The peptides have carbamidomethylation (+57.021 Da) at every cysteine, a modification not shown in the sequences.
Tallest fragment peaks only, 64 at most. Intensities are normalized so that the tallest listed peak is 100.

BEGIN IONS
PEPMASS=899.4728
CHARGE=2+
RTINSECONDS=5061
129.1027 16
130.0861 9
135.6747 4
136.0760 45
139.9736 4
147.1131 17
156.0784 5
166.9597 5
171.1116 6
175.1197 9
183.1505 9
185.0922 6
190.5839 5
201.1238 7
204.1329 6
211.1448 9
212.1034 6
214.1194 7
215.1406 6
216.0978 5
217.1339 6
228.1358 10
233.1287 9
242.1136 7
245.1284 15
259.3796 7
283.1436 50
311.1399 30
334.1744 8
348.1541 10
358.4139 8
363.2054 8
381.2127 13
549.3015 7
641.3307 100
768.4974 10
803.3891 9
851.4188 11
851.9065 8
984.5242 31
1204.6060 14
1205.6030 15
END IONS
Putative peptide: FYLGLGYPFVPYSFK
Confidence: probable, 90%
Modified residues: none | Elemental formula: C94H124N16O20 | Theoretical neutral mass: 1796.9178 Da | Precursor error: +7.4 ppm | Backbone bonds with an ion: 6 of 14 | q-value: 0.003 | Observed mass: 1796.931 Da
Peak identities: 129.1027: y1-H2O | 130.0861: y1-NH3 | 136.0760: immonium Y | 147.1131: y1 | 171.1116: int(LG) | 217.1339: int(PF-CO) | 228.1358: int(GLG) | 245.1284: int(PF) | 283.1436: a2 | 311.1399: b2 | 334.1744: int(YLG) | 348.1541: int(PYS) | 363.2054: y3-H2O | 381.2127: y3 | 641.3307: y5 | 984.5242: y8 | 1204.6060: y10 | 1205.6030: y10 M+1

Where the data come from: Digested with trypsin. Precursors were fragmented using HCD.